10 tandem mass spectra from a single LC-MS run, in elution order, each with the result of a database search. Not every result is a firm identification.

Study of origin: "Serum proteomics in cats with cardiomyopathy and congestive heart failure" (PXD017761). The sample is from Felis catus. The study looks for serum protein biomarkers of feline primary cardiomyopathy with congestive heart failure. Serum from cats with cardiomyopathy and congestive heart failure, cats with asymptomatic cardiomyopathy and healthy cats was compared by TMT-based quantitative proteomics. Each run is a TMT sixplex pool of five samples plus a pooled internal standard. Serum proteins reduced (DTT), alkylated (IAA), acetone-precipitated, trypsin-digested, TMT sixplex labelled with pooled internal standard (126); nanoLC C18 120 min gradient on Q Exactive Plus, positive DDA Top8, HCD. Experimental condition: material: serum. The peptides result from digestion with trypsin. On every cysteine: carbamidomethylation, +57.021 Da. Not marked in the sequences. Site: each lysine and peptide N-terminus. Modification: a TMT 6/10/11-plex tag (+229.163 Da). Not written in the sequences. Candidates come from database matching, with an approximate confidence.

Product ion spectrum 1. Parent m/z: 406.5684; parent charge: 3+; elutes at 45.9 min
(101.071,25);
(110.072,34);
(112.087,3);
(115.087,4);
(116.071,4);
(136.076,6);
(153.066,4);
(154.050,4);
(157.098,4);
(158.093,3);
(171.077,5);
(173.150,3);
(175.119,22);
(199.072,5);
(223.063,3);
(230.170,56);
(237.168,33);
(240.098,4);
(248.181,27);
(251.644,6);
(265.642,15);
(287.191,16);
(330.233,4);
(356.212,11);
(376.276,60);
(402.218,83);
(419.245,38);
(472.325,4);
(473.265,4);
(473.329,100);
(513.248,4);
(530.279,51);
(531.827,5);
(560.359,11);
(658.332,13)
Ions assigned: 376.276: y1; 473.329: y2; 237.168: y2²⁺; 560.359: y3; 287.191: b1; 402.218: b2; 530.279: b3; 658.332: b4; 513.248: b3-NH3; 101.071: immonium Q; 230.170: tag ion
Candidate peptides:
1. GN(+0.98)QQSPK, probability 0.99
Elemental formula: C46[13C]8H90N12[15N]2O17 | Explained intensity: 67% | Neutral mass: 1216.683 Da

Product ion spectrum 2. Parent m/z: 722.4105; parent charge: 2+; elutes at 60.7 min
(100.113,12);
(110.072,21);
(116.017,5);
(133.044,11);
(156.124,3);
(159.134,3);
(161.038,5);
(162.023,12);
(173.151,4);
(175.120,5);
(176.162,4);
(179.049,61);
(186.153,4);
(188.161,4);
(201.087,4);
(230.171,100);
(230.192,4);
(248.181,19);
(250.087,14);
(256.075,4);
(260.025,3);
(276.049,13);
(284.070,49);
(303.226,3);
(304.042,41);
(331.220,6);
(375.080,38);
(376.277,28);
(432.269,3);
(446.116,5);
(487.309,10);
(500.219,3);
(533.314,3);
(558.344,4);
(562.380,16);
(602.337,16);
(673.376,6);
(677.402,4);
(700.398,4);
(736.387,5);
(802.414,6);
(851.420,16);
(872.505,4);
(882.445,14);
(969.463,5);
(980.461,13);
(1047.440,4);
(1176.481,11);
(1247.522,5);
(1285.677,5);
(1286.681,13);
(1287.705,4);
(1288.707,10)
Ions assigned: 376.277: y1; 562.380: y3; 677.402: y4; 331.220: b1; 432.269: b2; 533.314: b3; 882.445: b6; 969.463: b7; 303.226: a1; 230.171: tag ion
Candidate peptides:
1. TTTYADSVK, probability 0.90
Elemental formula: C58[13C]8H108N12[15N]2O21 | Explained intensity: 27% | Neutral mass: 1442.806 Da

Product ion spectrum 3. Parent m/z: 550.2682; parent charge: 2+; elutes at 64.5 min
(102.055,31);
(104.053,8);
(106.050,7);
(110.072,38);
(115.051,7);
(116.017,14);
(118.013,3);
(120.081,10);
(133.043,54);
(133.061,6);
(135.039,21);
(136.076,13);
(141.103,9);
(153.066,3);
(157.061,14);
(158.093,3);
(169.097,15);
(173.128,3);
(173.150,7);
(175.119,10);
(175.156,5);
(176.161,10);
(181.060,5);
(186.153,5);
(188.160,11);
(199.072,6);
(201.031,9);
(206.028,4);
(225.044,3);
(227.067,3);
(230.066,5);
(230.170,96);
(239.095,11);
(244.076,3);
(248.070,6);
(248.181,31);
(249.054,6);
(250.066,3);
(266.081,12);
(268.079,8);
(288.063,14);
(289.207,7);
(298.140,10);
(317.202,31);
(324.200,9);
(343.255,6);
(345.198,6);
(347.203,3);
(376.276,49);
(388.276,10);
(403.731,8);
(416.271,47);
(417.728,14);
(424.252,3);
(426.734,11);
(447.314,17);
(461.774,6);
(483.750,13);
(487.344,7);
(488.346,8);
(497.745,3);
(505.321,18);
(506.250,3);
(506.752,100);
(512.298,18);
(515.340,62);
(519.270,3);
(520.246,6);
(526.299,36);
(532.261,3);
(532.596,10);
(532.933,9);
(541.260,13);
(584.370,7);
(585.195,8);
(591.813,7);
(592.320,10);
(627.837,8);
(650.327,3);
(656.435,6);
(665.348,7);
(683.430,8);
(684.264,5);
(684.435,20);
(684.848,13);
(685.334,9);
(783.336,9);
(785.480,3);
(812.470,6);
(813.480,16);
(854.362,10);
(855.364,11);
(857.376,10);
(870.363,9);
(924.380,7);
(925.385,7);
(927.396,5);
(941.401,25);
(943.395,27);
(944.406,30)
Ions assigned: 106.050: y1; 266.081: y2; 585.195: y5; 684.264: y6; 783.336: y7; 317.202: b1; 416.271: b2; 515.340: b3; 683.430: b5; 248.070: y2-H2O; 289.207: a1; 388.276: a2; 487.344: a3; 541.260: precursor-H2O²⁺; 133.043: immonium C(cam); 230.170: tag ion
Candidate peptides:
1. SVVPAECS plus a sodium ion in place of a proton (+21.982 Da), site not determined, probability 0.90
Neutral mass: 1098.522 Da

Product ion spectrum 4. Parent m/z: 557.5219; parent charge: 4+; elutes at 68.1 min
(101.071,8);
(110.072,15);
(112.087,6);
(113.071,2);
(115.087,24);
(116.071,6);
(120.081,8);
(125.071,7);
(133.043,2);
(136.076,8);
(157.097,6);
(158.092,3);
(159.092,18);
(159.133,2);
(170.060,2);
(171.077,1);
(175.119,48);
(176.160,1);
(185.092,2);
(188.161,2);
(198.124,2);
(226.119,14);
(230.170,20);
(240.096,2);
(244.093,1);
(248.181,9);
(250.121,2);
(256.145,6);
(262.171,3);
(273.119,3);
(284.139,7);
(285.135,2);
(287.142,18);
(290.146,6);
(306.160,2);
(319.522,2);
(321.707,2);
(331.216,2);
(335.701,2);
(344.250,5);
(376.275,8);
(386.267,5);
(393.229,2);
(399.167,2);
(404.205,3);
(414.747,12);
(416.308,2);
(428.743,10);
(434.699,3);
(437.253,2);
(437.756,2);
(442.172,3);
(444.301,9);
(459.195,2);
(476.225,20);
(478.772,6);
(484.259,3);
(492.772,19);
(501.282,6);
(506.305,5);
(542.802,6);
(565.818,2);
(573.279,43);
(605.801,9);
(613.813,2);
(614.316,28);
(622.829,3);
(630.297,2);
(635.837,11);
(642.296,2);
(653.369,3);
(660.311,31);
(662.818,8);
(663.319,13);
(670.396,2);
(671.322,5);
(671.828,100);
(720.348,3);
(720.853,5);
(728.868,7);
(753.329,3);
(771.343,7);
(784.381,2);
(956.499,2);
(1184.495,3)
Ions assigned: 175.119: y1; 290.146: y2; 476.225: y3; 573.279: y4; 287.142: y4²⁺; 660.311: y5; 386.267: b1; 262.171: b2²⁺; 670.396: b3; 335.701: b3²⁺; 428.743: b4²⁺; 492.772: b5²⁺; 614.316: b7²⁺; 671.828: b8²⁺; 720.348: b9²⁺; 784.381: b10²⁺; 158.092: y1-NH3; 273.119: y2-NH3; 459.195: y3-NH3; 642.296: y5-H2O; 771.343: y6-NH3; 434.699: y7-NH3²⁺; 506.305: b2-NH3; 653.369: b3-NH3; 484.259: b5-NH3²⁺; 605.801: b7-NH3²⁺; 662.818: b8-H2O²⁺; 663.319: b8-NH3²⁺; 157.097: int SP-CO; 185.092: int SP; 198.124: int PQ-CO; 226.119: int PQ; 244.093: int QD; 256.145: int PW-CO; 284.139: int PW; 285.135: int HF; 399.167: int PWD; 101.071: immonium Q; 110.072: immonium H; 112.087: immonium R-NH3; 120.081: immonium F; 159.092: immonium W; 230.170: tag ion; 720.853: b9²⁺ 13C
Candidate peptides:
1. RHFWQQDDPQSPWDR, probability 0.99
Elemental formula: C97[13C]4H140N29[15N]O28 | Explained intensity: 74% | Neutral mass: 2226.058 Da

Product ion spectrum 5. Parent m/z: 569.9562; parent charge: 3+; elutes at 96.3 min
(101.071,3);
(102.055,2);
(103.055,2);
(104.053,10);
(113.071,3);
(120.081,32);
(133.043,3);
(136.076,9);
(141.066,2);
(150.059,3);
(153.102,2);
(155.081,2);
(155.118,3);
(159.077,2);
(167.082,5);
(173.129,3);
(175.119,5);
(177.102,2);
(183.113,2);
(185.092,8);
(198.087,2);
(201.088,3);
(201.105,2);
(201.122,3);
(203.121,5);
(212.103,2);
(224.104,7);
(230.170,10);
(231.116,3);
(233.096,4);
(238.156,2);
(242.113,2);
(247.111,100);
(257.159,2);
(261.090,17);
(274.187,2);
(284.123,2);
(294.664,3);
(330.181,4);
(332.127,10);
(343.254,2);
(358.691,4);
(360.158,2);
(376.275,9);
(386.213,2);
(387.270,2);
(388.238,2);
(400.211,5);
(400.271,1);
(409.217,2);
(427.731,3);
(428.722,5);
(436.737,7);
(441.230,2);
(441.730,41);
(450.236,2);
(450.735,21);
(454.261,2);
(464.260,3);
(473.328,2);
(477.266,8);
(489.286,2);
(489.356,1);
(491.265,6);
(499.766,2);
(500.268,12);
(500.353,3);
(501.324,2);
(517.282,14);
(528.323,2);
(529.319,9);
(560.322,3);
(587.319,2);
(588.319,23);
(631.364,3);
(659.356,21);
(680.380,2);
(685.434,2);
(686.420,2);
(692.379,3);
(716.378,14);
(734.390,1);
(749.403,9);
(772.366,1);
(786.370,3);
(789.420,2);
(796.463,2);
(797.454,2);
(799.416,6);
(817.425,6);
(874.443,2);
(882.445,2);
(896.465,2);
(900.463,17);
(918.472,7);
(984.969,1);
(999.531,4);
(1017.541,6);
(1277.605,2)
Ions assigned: 150.059: y1; 247.111: y2; 388.238: b2; 517.282: b3; 588.319: b4; 659.356: b5; 716.378: b6; 817.425: b7; 918.472: b8; 1017.541: b9; 772.366: y7-H2O; 799.416: b7-H2O; 900.463: b8-H2O; 999.531: b9-H2O; 489.286: a3; 560.322: a4; 631.364: a5; 332.127: int MEA; 360.158: int VME; 102.055: immonium E; 104.053: immonium M; 230.170: tag ion
Candidate peptides:
1. GTEAAGTTVMEAIPM, probability 0.99
Elemental formula: C69[13C]4H123N16[15N]O25S2 | Explained intensity: 43% | Neutral mass: 1706.847 Da

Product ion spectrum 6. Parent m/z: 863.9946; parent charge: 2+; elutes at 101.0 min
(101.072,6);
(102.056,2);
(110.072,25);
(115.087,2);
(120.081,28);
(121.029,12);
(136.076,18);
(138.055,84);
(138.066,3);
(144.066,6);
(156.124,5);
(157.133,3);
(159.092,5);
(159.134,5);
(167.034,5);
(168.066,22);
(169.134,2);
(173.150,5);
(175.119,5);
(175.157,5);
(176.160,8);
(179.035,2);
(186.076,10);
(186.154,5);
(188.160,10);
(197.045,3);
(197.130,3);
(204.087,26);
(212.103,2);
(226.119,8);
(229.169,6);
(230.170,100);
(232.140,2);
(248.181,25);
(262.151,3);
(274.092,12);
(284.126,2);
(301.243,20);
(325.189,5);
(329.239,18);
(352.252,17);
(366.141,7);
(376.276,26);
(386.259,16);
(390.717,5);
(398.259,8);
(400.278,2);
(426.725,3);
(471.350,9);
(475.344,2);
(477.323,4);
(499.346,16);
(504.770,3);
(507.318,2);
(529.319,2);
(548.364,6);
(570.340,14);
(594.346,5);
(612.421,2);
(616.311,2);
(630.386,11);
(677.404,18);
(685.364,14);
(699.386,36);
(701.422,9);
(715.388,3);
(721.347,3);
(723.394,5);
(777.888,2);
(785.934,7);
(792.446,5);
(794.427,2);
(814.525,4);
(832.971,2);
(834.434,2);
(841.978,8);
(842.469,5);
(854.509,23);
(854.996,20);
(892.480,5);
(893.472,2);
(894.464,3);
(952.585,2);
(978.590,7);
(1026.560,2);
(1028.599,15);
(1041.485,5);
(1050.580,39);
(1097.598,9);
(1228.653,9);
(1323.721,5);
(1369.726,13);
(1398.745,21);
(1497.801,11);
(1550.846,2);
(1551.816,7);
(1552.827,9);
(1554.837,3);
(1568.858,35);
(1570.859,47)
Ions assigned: 376.276: y1; 477.323: y2; 548.364: y3; 677.404: y4; 1026.560: y7; 1097.598: y8; 1228.653: y9; 1398.745: y11; 329.239: b1; 386.259: b2; 499.346: b3; 630.386: b4; 701.422: b5; 1050.580: b8; 1323.721: y10-H2O; 301.243: a1; 471.350: a3; 854.996: precursor-H2O²⁺; 102.056: immonium E; 230.170: tag ion
Candidate peptides:
1. VGLMAIVDEATK plus a sodium ion in place of a proton (+21.982 Da), site not determined, probability 0.90
Neutral mass: 1725.975 Da

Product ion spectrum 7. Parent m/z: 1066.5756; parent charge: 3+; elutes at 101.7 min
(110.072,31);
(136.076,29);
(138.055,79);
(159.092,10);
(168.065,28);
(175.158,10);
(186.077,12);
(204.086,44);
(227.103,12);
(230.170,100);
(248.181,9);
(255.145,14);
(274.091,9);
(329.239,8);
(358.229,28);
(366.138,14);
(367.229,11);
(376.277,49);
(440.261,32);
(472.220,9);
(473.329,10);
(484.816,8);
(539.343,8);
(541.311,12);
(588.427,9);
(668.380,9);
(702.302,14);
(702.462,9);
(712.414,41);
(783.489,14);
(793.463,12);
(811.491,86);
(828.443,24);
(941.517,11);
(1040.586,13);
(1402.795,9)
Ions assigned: 440.261: y4; 541.311: y5; 828.443: y7; 941.517: y8; 1040.586: y9; 358.229: b1; 712.414: b5; 811.491: b6; 255.145: y2-NH3; 793.463: b6-H2O; 783.489: a6; 472.220: int PPYN; 136.076: immonium Y; 159.092: immonium W; 230.170: tag ion
Candidate peptides:
1. QPLGSVPPYNTEVTETTIVITWTPAPR with an M+1 precursor, probability 0.85
2. QPLGSVPPYN(+0.98)TEVTETTIVITWTPAPR, probability 0.05
Deamidation and a 13C precursor both add about 1 Da.
Elemental formula: C143[13C]4H231N34[15N]O44 | Explained intensity: 53% | Neutral mass: 3196.705 Da (M+1 peak)

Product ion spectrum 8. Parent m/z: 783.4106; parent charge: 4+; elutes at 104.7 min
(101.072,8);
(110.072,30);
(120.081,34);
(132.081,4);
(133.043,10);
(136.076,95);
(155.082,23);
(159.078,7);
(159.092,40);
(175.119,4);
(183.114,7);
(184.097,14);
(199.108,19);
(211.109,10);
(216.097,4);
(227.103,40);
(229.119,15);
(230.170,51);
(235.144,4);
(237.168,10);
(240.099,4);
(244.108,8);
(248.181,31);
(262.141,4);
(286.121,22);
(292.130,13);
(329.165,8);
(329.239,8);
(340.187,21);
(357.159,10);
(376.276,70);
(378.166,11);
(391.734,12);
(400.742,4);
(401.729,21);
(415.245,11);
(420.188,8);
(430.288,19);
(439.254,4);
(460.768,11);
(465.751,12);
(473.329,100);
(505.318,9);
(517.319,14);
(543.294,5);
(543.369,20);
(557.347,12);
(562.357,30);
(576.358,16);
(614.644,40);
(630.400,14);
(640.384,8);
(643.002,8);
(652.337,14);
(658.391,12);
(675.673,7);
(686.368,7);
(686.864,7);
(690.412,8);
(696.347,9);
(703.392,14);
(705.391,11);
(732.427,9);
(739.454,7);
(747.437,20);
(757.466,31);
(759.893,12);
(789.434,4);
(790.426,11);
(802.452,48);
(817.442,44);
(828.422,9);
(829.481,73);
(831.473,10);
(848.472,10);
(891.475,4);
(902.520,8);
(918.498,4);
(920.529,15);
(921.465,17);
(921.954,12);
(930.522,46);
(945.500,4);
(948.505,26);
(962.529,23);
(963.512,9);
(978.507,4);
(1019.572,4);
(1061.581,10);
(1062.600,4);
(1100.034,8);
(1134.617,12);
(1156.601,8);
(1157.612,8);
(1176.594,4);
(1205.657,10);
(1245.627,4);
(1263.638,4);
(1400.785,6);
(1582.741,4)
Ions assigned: 376.276: y1; 473.329: y2; 237.168: y2²⁺; 732.427: y5; 829.481: y6; 415.245: y6²⁺; 329.239: b1; 430.288: b2; 543.369: b3; 630.400: b4; 790.426: b5; 891.475: b6; 948.505: b7; 1061.581: b8; 1176.594: b9; 1263.638: b10; 658.391: y4-NH3; 1245.627: b10-H2O; 286.121: int PGM; 357.159: int PGMA; 420.188: int YQQ; 101.072: immonium Q; 133.043: immonium C(cam); 136.076: immonium Y; 159.092: immonium W; 230.170: tag ion
Candidate peptides:
1. VTISCTGIDSYVGWYQQIPGMAPK with an M+1 precursor, probability 0.95
Elemental formula: C136[13C]8H223N31[15N]2O40S2 | Explained intensity: 40% | Neutral mass: 3129.613 Da (M+1 peak)

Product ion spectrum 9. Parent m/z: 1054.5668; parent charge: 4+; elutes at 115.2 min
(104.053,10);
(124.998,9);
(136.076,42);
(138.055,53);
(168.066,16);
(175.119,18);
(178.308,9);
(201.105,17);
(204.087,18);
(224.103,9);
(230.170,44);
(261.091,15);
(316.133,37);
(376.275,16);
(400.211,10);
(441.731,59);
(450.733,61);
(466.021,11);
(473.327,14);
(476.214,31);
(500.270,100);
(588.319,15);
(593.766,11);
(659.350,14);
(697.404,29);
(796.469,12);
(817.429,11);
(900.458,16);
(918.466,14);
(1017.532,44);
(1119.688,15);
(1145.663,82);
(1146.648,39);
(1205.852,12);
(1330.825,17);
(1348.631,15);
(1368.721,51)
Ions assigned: 175.119: y1; 1145.663: y17²⁺; 1368.721: y21²⁺; 588.319: b4; 659.350: b5; 817.429: b7; 918.466: b8; 1017.532: b9; 900.458: b8-H2O; 316.133: int PMS; 104.053: immonium M; 136.076: immonium Y; 230.170: tag ion
Candidate peptides:
1. GTEAAGTTVM(+15.99)EAIPMSMPPTIQFNKPFVIILYDR with an M+2 precursor, probability 0.35
2. GTEAAGTTVMEAIPMSM(+15.99)PPTIQFNKPFVIILYDR with an M+2 precursor, probability 0.10
3. GTEAAGTTVMEAIPM(+15.99)SMPPTIQFNKPFVIILYDR with an M+2 precursor, probability 0.10
The peaks do not settle the modification site.
Neutral mass: 4214.238 Da (M+2 peak)

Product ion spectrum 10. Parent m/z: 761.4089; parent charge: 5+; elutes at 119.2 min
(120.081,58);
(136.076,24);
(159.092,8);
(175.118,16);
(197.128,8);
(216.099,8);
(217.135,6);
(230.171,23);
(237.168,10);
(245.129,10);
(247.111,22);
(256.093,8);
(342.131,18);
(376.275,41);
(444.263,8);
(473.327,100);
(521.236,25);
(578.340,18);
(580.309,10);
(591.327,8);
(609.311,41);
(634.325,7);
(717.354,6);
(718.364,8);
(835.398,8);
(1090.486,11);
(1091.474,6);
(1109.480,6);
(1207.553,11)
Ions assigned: 376.275: y1; 473.327: y2; 237.168: y2²⁺; 609.311: b3; 835.398: b5; 1207.553: b9; 1090.486: b8-H2O; 197.128: int VP; 216.099: int SQ; 217.135: int PF-CO; 245.129: int PF; 342.131: int PED; 521.236: int PFFE; 634.325: int PFFEI; 120.081: immonium F; 136.076: immonium Y; 230.171: tag ion
Candidate peptides:
1. YSEPEDASVPFFEITIPASQLTVSQFTLPK with an M+3 precursor, probability 0.50
Neutral mass: 3802.008 Da (M+3 peak)